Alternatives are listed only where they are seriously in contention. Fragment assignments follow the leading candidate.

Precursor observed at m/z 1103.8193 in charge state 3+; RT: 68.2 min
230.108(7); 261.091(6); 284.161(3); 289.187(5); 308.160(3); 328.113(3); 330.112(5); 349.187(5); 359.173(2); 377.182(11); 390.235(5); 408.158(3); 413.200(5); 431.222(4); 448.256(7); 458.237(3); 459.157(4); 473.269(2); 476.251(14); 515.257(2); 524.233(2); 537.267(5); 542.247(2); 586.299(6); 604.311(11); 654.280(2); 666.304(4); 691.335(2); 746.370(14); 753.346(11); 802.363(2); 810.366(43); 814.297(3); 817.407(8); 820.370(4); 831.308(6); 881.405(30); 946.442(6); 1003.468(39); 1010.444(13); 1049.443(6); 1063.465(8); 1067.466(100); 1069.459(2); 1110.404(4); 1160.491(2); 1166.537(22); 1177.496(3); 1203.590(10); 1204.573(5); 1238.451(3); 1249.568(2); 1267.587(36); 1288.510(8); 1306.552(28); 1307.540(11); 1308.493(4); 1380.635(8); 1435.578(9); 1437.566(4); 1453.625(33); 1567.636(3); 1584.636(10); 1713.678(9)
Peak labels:
289.187,y3
390.235,y4
537.267,y5
666.304,y6
753.346,y7
810.366,y8
881.405,y9
1010.444,y10
1067.466,y11
1166.537,y12
1267.587,y13
377.182,b4
476.251,b5
604.311,b7
691.335,b8
820.370,b9
1063.465,b11
1177.496,b12
1306.552,b13
1453.625,b14
1713.678,b16
473.269,y5-64
746.370,y8-64
817.407,y9-64
946.442,y10-64
1003.468,y11-64
1049.443,y11-18
1203.590,y13-64
1249.568,y13-18
359.173,b4-18
458.237,b5-18
515.257,b6-18
586.299,b7-18
802.363,b9-18
1160.491,b12-17
1567.636,b15-17
349.187,a4
448.256,a5
261.091,ME internal
408.158,EFM internal
Candidates:
1) TGAFVGASENENEFMESEITVGEAGSEM(+15.99)TAAK | very strong
Explained intensity: 82%
Bonds covered: 21 of 31
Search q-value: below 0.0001
Protein match: Uncharacterized protein (SMACR_06403, A0A8S8ZGA1)
Location: 480-511
Protein's organism: Sordaria macrospora
Precursor neutral mass: 3308.436 Da
Residues the ladder does not order: T1-F4, G6-A7, N10-E11, M15-E16, S17-I19, A30-K32

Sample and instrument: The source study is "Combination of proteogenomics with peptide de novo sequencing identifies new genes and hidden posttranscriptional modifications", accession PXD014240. Organism: Sordaria macrospora. The sample: strain: R19027 (wild type); genotype: wild type; genome: PRJNA391581; material: mycelium; time: 7 days; medium: BMM liquid medium; method: trypsin digestion, pH 8. Protease used: trypsin.